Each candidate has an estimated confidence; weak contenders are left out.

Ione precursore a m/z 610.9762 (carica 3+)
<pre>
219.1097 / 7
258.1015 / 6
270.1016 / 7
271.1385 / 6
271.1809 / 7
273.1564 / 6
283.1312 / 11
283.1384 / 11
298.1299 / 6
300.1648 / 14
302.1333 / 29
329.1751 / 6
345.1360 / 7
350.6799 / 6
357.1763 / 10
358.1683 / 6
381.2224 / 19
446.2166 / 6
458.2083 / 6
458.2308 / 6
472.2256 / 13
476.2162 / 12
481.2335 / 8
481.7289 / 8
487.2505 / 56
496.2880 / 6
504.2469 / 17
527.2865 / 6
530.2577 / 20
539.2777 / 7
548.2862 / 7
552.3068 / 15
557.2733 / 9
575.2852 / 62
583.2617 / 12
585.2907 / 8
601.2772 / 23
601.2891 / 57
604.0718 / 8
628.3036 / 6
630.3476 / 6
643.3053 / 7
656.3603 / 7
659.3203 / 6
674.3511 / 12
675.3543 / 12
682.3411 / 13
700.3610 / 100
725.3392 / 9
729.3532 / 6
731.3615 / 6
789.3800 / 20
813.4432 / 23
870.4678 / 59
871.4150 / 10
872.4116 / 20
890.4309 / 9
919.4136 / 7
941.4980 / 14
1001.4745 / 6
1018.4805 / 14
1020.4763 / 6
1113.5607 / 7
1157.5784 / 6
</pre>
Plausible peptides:
#1 FAADAVVDTAGIVNGKPGE (confidence 99%)
Formula: C80H127N21O28
Calculated monoisotopic mass: 1829.9159 Da
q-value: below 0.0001
Protein: TonB-dependent outer membrane receptor ChvT (chvT, A0A0H3CCA6)
Taxon: Caulobacter vibrioides
Neutral mass: 1829.907 Da
Order not fixed by the main ion series: F1-A2, A3-A5, G15-K16, P17-E19
Peaks accounted for: y7 (700.36) | b6 (575.29) | y9 (870.47) | y6 (601.29) | y5 (487.25) | y3 (302.13) | y8 (813.44) | b8 (789.38) | b9-H2O (872.41) | NGK internal (300.16) | b11 (1018.48) | y10 (941.50) | y7-H2O (682.34) | b5 (476.22) | b7 (674.35) | ADAV internal (357.18) | b9 (890.43) | b6-H2O (557.27) | b2 (219.11) | b12-H2O (1113.56) | VNG internal (271.14) | b5-H2O (458.21) | y7^2 (350.68) | y12 (1157.58)

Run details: In terms of species, the sample is from Caulobacter vibrioides NA1000. The sample: strain: NA1000; medium: PYE. Digestion of the proteins employed trypsin. Tandem mass spectra were obtained on timsTOF Pro.